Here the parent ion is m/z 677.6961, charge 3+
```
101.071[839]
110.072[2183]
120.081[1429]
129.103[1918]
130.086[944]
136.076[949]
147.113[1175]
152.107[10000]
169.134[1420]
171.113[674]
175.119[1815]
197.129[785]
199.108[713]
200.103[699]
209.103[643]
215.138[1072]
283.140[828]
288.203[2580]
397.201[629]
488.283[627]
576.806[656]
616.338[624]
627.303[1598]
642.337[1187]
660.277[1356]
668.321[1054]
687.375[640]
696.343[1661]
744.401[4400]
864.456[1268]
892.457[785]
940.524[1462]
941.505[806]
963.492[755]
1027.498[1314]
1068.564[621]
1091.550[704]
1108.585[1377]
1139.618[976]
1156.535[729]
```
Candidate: GRPGQAEPVAQK(cr)GAQALER (near certain)
PTMs: crotonylation on K12; Elemental formula: C86H143N29O28; Theoretical neutral mass: 2030.0657 Da; Error: +0.4 ppm; Precursor neutral mass: 2030.066 Da; Order not fixed by the main ion series: G1-E7, A16-L17
Peaks accounted for: 744.401 -> y7; 175.119 -> y1; 696.343 -> b7; 940.524 -> y8; 864.456 -> b17^2; 1139.618 -> y10; 101.071 -> imm Q; 283.140 -> internal-PGQ; 892.457 -> b9; 963.492 -> b10; 1091.550 -> b11; 687.375 -> y6; 397.201 -> b8^2; 488.283 -> y4; 616.338 -> y5; 1068.564 -> y9

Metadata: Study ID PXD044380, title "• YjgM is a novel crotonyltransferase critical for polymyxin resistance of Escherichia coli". Material from Escherichia coli was analysed. Recorded for this sample: material: whole-cell protein; genotype: wild type; extract: crotonyl-lysine peptide enrichment. The digestion used trypsin. Instrument = Q Exactive; fragmentation = HCD.